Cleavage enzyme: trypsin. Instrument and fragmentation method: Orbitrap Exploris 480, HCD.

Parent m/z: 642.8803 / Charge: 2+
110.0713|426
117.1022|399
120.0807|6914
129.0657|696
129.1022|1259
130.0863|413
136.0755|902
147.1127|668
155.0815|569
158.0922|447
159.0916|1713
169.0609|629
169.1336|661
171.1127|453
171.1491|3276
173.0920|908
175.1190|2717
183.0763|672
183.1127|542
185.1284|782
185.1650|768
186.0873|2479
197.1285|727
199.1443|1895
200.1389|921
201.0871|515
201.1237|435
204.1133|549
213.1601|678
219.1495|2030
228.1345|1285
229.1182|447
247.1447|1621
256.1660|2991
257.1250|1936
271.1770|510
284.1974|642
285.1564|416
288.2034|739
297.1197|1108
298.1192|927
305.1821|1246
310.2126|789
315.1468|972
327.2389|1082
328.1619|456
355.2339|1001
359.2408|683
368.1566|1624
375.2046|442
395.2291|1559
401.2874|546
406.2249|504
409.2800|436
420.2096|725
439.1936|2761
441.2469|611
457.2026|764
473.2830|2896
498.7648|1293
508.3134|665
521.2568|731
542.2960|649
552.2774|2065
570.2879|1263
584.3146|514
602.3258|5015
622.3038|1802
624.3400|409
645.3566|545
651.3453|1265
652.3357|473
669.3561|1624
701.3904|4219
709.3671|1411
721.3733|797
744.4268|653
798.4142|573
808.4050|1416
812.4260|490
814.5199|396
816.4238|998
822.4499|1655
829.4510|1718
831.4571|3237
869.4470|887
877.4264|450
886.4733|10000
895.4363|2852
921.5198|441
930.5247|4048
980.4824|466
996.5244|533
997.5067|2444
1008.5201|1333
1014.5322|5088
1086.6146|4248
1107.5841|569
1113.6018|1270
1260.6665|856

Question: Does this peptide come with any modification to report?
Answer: None to report.

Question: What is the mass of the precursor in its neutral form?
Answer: Result 1283.746 Da; calc: (m/z − 1.00728) × 2.

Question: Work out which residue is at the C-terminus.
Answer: R, that is, arginine.

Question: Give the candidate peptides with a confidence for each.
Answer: VVGVVSVEDLLR, confident, 99%

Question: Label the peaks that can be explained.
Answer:
ion	m/z
y1-NH3	158.0922
a2	171.1491
y1	175.1190
b2	199.1443
b3	256.1660
y2-NH3	271.1770
y2	288.2034
a4	327.2389
b4	355.2339
y3	401.2874
y5	645.3566
y6	744.4268
y7	831.4571
y8	930.5247
y10	1086.6146
Looks chimeric with: EAGQALVFVQGQVENALR, charge 3, m/z 643.68; its peaks: b2 201.0871, y3 359.2408, b5 457.2026, y4 473.2830, b6 570.2879, y5 602.3258, b7 669.3561, y6 701.3904, b8 816.4238, y7 829.4510, y8 886.4733, y9 1014.5322, y10 1113.6018, y11 1260.6665